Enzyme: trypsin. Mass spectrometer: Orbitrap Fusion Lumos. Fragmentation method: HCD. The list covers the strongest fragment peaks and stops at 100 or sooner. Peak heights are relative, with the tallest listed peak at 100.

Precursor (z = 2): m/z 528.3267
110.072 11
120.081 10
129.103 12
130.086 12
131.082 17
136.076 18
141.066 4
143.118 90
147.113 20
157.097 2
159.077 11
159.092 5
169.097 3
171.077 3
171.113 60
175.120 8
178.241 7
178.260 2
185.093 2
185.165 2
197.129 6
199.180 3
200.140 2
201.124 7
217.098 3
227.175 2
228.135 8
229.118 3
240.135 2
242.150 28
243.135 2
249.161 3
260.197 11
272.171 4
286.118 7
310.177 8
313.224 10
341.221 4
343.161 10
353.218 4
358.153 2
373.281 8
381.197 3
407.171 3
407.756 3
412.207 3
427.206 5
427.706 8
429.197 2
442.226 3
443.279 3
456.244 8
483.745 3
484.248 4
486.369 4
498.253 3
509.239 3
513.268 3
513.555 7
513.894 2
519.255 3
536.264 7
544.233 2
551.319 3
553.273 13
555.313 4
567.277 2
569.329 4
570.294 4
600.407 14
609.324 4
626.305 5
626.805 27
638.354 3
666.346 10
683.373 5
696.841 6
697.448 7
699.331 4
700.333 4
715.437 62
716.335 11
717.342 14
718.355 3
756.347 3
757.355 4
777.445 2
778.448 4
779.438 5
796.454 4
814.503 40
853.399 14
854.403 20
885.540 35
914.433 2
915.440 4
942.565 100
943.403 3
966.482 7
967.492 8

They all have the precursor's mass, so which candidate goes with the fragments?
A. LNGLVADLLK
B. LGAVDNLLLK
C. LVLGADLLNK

B. In terms of matched b and y ions, the counts are 7 for A, 18 for B and 3 for C.

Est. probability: 0.99
Annotated peaks: y9 942.565, a2 143.118, y6 715.437, b2 171.113, y7 814.503, y8 885.540, b3 242.150, y1 147.113, y5 600.407, y1-H2O 129.103, y1-NH3 130.086, y2 260.197, b7-NH3 666.346, int DNL 343.161, a4 313.224, y3 373.281, int NL 228.135, b5 456.244, b7 683.373, b8-NH3 779.438, b6 570.294, b8-H2O 778.448, b4 341.221, b8 796.454, y4 486.369, int LL-CO 199.180, y7++ 407.756, y8++ 443.279, int NL-CO 200.140, int LL 227.175